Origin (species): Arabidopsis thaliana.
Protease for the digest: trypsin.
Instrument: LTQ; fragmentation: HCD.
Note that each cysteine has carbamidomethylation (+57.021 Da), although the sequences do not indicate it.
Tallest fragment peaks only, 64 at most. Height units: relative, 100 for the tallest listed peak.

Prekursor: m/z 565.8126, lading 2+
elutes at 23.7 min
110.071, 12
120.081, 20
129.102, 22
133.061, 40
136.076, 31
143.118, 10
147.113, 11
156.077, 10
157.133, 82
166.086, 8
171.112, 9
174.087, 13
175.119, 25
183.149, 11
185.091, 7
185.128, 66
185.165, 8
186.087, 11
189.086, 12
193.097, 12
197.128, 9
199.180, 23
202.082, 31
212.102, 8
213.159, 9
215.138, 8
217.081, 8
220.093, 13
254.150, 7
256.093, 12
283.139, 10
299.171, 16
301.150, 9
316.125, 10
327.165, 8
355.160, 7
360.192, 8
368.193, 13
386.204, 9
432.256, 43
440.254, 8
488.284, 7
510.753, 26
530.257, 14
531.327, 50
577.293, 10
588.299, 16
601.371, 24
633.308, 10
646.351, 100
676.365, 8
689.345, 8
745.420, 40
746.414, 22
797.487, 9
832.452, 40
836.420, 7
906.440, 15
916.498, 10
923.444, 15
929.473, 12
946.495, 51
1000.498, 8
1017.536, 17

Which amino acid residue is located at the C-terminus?
Arginine, written R.

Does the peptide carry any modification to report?
None to report.

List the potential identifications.
LANSVDVGSLR - almost certain

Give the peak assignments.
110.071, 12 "n/a"
120.081, 20 "n/a"
129.102, 22 "n/a"
133.061, 40 "n/a"
136.076, 31 "n/a"
143.118, 10 "n/a"
147.113, 11 "n/a"
156.077, 10 "n/a"
157.133, 82 "a2"
166.086, 8 "n/a"
171.112, 9 "n/a"
174.087, 13 "int NS-CO"
175.119, 25 "y1"
183.149, 11 "n/a"
185.091, 7 "n/a"
185.128, 66 "b2"
185.165, 8 "n/a"
186.087, 11 "int AN"
189.086, 12 "n/a"
193.097, 12 "n/a"
197.128, 9 "n/a"
199.180, 23 "n/a"
202.082, 31 "int NS"
212.102, 8 "n/a"
213.159, 9 "n/a"
215.138, 8 "n/a"
217.081, 8 "n/a"
220.093, 13 "n/a"
254.150, 7 "n/a"
256.093, 12 "n/a"
283.139, 10 "int NSV-H2O"
299.171, 16 "b3"
301.150, 9 "int NSV"
316.125, 10 "n/a"
327.165, 8 "n/a"
355.160, 7 "n/a"
360.192, 8 "n/a"
368.193, 13 "b4-H2O"
386.204, 9 "b4"
432.256, 43 "y4"
440.254, 8 "n/a"
488.284, 7 "n/a"
510.753, 26 "n/a"
530.257, 14 "n/a"
531.327, 50 "y5"
577.293, 10 "n/a"
588.299, 16 "n/a"
601.371, 24 "n/a"
633.308, 10 "n/a"
646.351, 100 "y6"
676.365, 8 "n/a"
689.345, 8 "n/a"
745.420, 40 "y7"
746.414, 22 "n/a"
797.487, 9 "n/a"
832.452, 40 "y8"
836.420, 7 "n/a"
906.440, 15 "n/a"
916.498, 10 "n/a"
923.444, 15 "n/a"
929.473, 12 "y9-NH3"
946.495, 51 "y9"
1000.498, 8 "y10-NH3"
1017.536, 17 "y10"

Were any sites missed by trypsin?
Count: 0.

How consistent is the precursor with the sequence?
Compared with the calculated m/z (565.8118), the error amounts to +1.3 ppm.

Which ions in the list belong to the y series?
y1, y4, y5, y6, y7, y8, y9 and y10.